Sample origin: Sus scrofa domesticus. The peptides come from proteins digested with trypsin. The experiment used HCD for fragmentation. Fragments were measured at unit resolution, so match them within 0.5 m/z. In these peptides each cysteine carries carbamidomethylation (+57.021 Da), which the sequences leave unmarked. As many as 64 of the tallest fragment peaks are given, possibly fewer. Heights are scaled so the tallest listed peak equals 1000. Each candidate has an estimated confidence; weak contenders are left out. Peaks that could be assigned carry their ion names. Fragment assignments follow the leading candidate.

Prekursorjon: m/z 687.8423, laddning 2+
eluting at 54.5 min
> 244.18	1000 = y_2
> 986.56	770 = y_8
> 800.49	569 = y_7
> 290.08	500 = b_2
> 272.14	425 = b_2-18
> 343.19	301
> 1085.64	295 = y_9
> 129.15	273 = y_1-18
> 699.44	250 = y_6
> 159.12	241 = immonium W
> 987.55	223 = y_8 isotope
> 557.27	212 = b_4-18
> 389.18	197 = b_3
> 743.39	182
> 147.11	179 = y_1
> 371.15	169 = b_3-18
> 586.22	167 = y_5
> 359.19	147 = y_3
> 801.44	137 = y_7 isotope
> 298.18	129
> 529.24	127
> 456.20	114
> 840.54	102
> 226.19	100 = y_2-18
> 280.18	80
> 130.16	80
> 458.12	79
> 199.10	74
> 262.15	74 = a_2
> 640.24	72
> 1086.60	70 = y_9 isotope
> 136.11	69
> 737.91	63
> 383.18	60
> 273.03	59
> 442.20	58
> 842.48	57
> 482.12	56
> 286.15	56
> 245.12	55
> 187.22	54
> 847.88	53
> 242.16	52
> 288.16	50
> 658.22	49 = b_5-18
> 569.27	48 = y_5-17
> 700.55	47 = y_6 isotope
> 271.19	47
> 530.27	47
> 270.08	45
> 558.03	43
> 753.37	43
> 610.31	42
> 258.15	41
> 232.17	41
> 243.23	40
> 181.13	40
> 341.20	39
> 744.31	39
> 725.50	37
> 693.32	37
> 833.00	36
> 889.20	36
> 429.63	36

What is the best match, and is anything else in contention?
1. ECVWTLQVDPK (99%)

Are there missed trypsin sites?
The peptide contains none.

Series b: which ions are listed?
b2 and b3.

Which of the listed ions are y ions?
y1, y2, y3, y5, y6, y7, y8 and y9.

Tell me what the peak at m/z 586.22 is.
m/z 586.22: y_5, the last 5 residues (QVDPK), charge 1+.